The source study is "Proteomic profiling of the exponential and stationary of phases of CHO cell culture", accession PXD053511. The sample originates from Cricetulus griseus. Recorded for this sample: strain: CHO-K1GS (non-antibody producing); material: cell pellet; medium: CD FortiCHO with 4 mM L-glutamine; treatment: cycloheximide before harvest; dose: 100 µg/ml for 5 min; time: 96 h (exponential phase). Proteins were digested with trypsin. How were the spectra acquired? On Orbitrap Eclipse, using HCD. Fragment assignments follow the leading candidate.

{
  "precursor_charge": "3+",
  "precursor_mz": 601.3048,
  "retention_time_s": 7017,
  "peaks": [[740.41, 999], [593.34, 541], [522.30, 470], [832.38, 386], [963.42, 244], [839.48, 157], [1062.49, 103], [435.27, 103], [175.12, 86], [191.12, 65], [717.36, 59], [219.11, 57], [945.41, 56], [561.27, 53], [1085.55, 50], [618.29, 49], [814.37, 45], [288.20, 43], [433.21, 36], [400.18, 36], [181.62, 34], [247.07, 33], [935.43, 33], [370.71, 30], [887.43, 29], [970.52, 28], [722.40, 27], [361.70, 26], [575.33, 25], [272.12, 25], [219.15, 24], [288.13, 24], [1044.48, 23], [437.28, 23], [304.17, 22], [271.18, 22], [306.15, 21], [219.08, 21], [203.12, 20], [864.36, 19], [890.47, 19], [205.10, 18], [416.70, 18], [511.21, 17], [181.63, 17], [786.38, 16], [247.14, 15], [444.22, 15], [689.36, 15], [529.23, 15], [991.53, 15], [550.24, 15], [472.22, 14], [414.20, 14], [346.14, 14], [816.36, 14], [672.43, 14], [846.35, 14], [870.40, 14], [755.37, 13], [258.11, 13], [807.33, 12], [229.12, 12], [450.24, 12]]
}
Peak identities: y1 +R 175.12, y2 +I 288.20, y3 +F 435.27, y4 +S 522.30, y5 +A 593.34, y6 +F 740.41, y6^2 370.71, y7 +V 839.48, y8 +M 970.52, y9 +D 1085.55, b2 +FG 205.10, b3 +V 304.17, b4 +E 433.21, b5 +Q 561.27, b6 +G 618.29, b7 +V 717.36, b8 +D 832.38, b9 +M 963.42, b10 +V 1062.49, y2-NH3 271.18, y5-H2O 575.33, y6-H2O 722.40, y6-H2O^2 361.70, b8-H2O 814.37, b9-H2O 945.41, b10-H2O 1044.48, a7 689.36, a9 935.43, internal FA-CO 191.12, internal DM-CO 219.08, internal FA 219.11, internal VF-CO 219.15, internal VE 229.12, internal DM 247.07, internal VF 247.14, internal EQ 258.11, internal GVD 272.12, internal FAS-H2O 288.13, internal FAS 306.15, internal VDM 346.14, internal QGVD 400.18, internal GVEQ 414.20
Best candidate: FGVEQGVDMVFASFIR 99%
Modifications: none; Precursor mass error: +3.1 ppm; Order taken from the database: F1-G2